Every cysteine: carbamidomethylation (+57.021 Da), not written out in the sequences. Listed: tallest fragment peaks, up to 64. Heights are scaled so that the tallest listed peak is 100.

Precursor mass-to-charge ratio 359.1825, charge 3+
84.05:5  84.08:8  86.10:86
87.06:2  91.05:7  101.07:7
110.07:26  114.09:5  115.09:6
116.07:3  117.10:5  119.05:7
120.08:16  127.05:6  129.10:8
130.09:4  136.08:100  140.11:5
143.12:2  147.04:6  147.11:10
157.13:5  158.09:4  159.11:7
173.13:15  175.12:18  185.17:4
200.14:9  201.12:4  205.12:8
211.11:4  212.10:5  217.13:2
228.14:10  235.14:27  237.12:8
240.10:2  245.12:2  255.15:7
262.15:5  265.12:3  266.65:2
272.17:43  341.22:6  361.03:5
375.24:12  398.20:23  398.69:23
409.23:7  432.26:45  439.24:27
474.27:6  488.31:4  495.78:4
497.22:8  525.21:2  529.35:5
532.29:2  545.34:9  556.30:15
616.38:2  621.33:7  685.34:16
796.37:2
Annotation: y1 at 175.12, y2 at 272.17, y3 at 409.23, y3^2 at 205.12, y4 at 556.30, y5 at 685.34, y1-17 at 158.09, y2-17 at 255.15, y6-17 at 796.37, y6-18^2 at 398.20, y6-17^2 at 398.69, a2 at 235.14, internal VQ-28 at 200.14, internal VQ at 228.14, imm(E-18) at 84.05, imm(Q) at 101.07, imm(H) at 110.07, imm(F) at 120.08, imm(Y) at 136.08
Peptide: YVQEFHPR [0.99]
Monoisotopic mass: 1074.5247 Da
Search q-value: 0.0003
Stretches of unproven order: Y1-Q3

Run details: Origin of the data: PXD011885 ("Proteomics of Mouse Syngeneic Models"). The analysed material came from Mus musculus. Lysis in 100 mM sodium carbonate; 20,000 g pellet as membrane fraction solubilised in RIPA; FASP digestion with trypsin/LysC; nano-LC C18 EASY-Spray column on Q Exactive, label-free (LFQ). Conditions of this sample: strain: EMT6; tumor type: breast cancer; extract: membrane-enriched fraction. The digest was prepared with trypsin. Instrument = Q Exactive; fragmentation = HCD.